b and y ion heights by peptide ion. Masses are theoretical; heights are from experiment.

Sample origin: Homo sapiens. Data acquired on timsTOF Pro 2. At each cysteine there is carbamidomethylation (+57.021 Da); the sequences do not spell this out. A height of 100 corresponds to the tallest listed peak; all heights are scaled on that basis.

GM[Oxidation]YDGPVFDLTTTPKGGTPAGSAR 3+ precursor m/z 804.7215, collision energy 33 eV
368.127 50 b3
483.154 43 b4
499.773 11 y11 2+
540.176 52 b5
651.344 26 y14 2+
707.886 27 y15 2+
716.369 31 y8
736.297 28 b7
765.400 14 y16 2+
773.390 18 y9
838.934 45 y17 2+
883.365 24 b8
888.468 28 y18 2+
901.485 20 y10
936.994 56 y19 2+
965.505 56 y20 2+
998.392 23 b9
998.538 11 y11
1023.019 33 y21 2+
1104.550 100 y22 2+
1111.476 13 b10
1200.633 20 y13

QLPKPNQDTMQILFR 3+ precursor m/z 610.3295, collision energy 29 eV
242.150 30 b2
322.187 25 y2
435.271 51 y3
454.755 18 y7 2+
511.767 20 b9 2+
548.355 30 y4
641.316 27 b11 2+
676.414 79 y5
681.845 29 y11 2+
697.858 33 b12 2+
745.893 35 y12 2+
754.401 27 b13 2+
794.419 100 y13 2+
806.452 20 b7
807.455 25 y6
850.961 16 y14 2+
908.502 29 y7
1023.529 21 y8
1151.588 23 y9
1153.567 14 b10
1362.683 29 y11

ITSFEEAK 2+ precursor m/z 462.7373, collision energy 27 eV
215.139 11 b2
218.150 10 y2
347.193 14 y3
476.235 7 y4
623.304 12 y5
710.336 100 y6
778.362 6 b7
811.383 66 y7

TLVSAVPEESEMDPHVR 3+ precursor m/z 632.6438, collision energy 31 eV
215.139 33 b2
314.207 13 b3
472.277 12 b5
508.299 26 y4
550.245 31 y9 2+
571.345 19 b6
623.326 8 y5
663.293 100 y11 2+
668.398 10 b7
712.827 35 y12 2+
754.366 11 y6
791.862 24 y14 2+
841.396 23 y15 2+
883.409 15 y7
926.483 13 b9
970.441 17 y8
1099.484 3 y9
1228.526 20 y10
1325.579 22 y11

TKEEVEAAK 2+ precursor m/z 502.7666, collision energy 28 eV
218.150 47 y2
230.150 59 b2
289.187 44 y3
418.230 67 y4
488.235 29 b4
517.298 43 y5
587.304 47 b5
646.341 74 y6
716.346 31 b6
775.383 100 y7
787.383 22 b7
858.420 29 b8
903.478 40 y8

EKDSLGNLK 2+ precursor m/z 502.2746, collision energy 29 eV
373.172 100 b3
374.240 57 y3
431.261 56 y4
544.345 23 y5
631.377 34 y6
744.352 31 b7
746.404 34 y7
857.436 49 b8
874.499 22 y8

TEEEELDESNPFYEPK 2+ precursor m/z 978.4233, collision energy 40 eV
244.166 93 y2
536.271 84 y4
618.225 83 b5
731.309 55 b6
780.393 91 y6
846.336 75 b7
894.436 33 y7
975.379 32 b8
981.468 100 y8
1062.411 59 b9
1110.510 36 y9
1225.537 30 y10
1338.621 87 y11
1467.664 14 y12

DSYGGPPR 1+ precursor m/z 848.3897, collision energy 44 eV
369.224 16 y3
426.246 18 y4
480.173 21 b5
483.267 20 y5
577.225 25 b6
646.331 21 y6
733.363 100 y7

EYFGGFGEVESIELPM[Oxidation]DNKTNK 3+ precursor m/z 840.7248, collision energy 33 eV
293.113 56 b2
433.705 84 y7 2+
440.182 46 b3
482.232 33 y8 2+
490.298 47 y4
497.203 55 b4
554.225 34 b5
603.295 69 y10 2+
604.341 22 y5
659.837 56 y11 2+
701.293 38 b6
703.353 33 y12 2+
758.314 29 b7
767.875 70 y13 2+
817.409 40 y14 2+
910.441 100 y16 2+
963.456 20 y8
983.975 37 y17 2+
986.425 47 b9
1012.486 8 y18 2+
1040.996 85 y19 2+
1114.531 47 y20 2+
1115.468 48 b10
1196.062 37 y21 2+
1205.583 19 y10

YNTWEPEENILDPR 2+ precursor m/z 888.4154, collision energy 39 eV
272.172 82 y2
278.114 55 b2
387.199 34 y3
500.283 45 y4
565.241 26 b4
613.367 22 y5
694.283 33 b5
727.410 23 y6
985.495 43 y8
1082.548 100 y9
1211.590 32 y10
1276.548 20 b10
1397.670 7 y11
1498.717 9 y12
1504.659 38 b12